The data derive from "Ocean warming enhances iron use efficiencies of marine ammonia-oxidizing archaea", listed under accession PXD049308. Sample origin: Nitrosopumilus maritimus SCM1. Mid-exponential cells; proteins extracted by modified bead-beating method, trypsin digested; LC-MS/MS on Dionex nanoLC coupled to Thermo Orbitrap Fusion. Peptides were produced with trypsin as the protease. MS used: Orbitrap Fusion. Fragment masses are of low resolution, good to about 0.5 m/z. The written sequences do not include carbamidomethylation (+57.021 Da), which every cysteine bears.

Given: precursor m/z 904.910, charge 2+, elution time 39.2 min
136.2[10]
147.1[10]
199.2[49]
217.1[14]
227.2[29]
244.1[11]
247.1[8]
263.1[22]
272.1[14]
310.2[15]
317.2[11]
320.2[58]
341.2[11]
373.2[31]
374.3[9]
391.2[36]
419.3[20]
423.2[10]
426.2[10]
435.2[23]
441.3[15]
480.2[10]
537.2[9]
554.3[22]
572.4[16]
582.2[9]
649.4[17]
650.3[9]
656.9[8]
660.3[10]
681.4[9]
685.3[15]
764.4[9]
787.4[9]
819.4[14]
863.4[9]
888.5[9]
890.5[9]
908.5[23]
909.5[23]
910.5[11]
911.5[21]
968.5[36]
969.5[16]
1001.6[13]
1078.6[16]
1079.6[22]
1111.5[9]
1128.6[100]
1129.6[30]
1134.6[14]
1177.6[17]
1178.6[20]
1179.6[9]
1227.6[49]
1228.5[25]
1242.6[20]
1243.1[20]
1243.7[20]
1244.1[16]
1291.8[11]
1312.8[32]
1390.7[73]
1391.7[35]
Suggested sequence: FDGVYVCGPEIMMYK
Estimated confidence: 99%
Modified residues: only the fixed ones; Calculated mass: 1807.7983 Da; Share of listed intensity explained: 51%; Cleavages seen: 12 of 14; From protein: Oxidoreductase FAD/NAD(P)-binding domain protein (Nmar_1389, A9A3M3); Organism: Nitrosopumilus maritimus; Neutral mass: 1807.805 Da; Residues whose order the peaks leave open: F1-D2, P9-E10
Assigned peaks: 1128.6 y9, 1390.7 y11, 320.2 b3, 1227.6 y10, 968.5 y8, 391.2 a4, 1391.7 y11 isotope, 1129.6 y9 isotope, 1228.5 y10 isotope, 263.1 b2, 554.3 a5 or y4-H2O, 911.5 y7, 419.3 b4, 572.4 y4, 969.5 y8 isotope, 441.3 y3, 310.2 y2, 685.3 y5, 423.2 y3-H2O, 136.2 imm(Y), 147.1 y1, 1111.5 y9-NH3, 582.2 b5, 681.4 b6